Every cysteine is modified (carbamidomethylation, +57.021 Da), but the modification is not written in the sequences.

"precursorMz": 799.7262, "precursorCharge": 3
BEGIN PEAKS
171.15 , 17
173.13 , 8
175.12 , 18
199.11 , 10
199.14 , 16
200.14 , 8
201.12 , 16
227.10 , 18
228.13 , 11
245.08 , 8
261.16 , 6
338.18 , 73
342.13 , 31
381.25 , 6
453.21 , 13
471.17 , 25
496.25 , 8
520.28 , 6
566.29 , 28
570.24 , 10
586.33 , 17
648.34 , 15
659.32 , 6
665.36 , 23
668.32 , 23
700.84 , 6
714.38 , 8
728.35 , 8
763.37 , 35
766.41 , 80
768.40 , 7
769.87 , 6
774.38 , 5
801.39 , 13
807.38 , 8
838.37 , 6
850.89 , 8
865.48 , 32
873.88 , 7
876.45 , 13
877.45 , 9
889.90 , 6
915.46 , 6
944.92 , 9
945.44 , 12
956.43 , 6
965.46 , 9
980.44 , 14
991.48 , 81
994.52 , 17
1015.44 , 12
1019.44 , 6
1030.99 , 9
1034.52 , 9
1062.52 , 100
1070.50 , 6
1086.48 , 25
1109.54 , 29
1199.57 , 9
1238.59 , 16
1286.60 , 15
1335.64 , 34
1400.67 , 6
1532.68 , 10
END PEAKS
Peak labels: [(175.12, "y1 +R"), (338.18, "y2 +Y"), (453.21, "y3 +D"), (566.29, "y4 +I"), (665.36, "y5 +V"), (766.41, "y6 +T"), (865.48, "y7 +V"), (994.52, "y8 +E"), (1109.54, "y9 +D"), (1238.59, "y10 +E"), (1335.64, "y11 +P"), (668.32, "y11^2"), (520.28, "b4"), (648.34, "b5 +Q"), (763.37, "b6 +D"), (876.45, "b7 +L"), (991.48, "b8 +D"), (496.25, "b8^2"), (1062.52, "b9 +A"), (1532.68, "b13"), (659.32, "y11-H2O^2"), (807.38, "b14-H2O^2"), (1034.52, "a9"), (173.13, "internal VT-CO"), (199.11, "internal PE-CO"), (201.12, "internal VT"), (227.10, "internal PE"), (245.08, "internal ED"), (342.13, "internal PED"), (471.17, "internal PEDE"), (570.24, "internal PEDEV")]
Ranked matches:
* LRSYQDLDAPEDEVTVIDYR (0.99)
Formula: C104H161N27O38; Monoisotopic mass: 2396.1496 Da; Mass error: +3.0 ppm; Explained intensity: 72%; Cleavages seen: 16 of 19; Stretches of unproven order: L1-Y4

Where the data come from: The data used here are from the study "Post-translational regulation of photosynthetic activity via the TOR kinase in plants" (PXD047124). The sample analysed here came from Nicotiana benthamiana. The sample: material: leaf; treatment: vehicle (DMSO). The digesting enzyme was trypsin. Fragmentation by HCD; spectra measured on Q Exactive.